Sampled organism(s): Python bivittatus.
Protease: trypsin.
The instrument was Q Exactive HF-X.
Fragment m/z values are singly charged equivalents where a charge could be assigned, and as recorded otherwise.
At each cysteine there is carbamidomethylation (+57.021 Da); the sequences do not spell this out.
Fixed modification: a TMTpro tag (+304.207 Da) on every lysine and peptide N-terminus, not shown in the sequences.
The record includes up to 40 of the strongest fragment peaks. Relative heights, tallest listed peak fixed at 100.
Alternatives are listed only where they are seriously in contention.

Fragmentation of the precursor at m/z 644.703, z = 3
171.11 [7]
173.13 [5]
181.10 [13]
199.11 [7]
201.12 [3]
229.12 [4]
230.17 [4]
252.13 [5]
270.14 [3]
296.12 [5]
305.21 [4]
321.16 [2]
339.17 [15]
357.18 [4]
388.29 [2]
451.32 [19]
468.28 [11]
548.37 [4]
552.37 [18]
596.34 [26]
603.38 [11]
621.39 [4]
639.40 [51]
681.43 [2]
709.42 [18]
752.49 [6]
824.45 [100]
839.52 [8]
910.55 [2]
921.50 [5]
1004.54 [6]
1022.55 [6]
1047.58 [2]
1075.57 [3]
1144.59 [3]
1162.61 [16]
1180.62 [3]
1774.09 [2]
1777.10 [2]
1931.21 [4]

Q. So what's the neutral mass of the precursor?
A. First m/z − 1.00728, then × 3: 1931.087 Da.

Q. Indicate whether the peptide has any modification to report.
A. No modifications to list.

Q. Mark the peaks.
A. b4 = 824.45, y3 = 639.40, b2 = 596.34, y1 = 451.32, b3 = 709.42, y2 = 552.37, b8-18 = 1162.61, PT-18 internal = 181.10, b1 = 468.28, y5 = 839.52, PT internal = 199.11, PT-28 internal = 171.11, y4 = 752.49, b6-18 = 1004.54, b6 = 1022.55, PTA-18 internal = 252.13, SI-28 internal = 173.13, b5 = 921.50, LD internal = 229.12, intact tag = 305.21, QLD internal = 357.18, y3-18 = 621.39, b8 = 1180.62, b7-18 = 1075.57, PTA internal = 270.14, SI internal = 201.12, y6 = 910.55, a3 = 681.43

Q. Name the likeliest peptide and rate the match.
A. YQLDPTASISTK [99%]

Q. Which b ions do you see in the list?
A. b1, b2, b3, b4, b5, b6 and b8.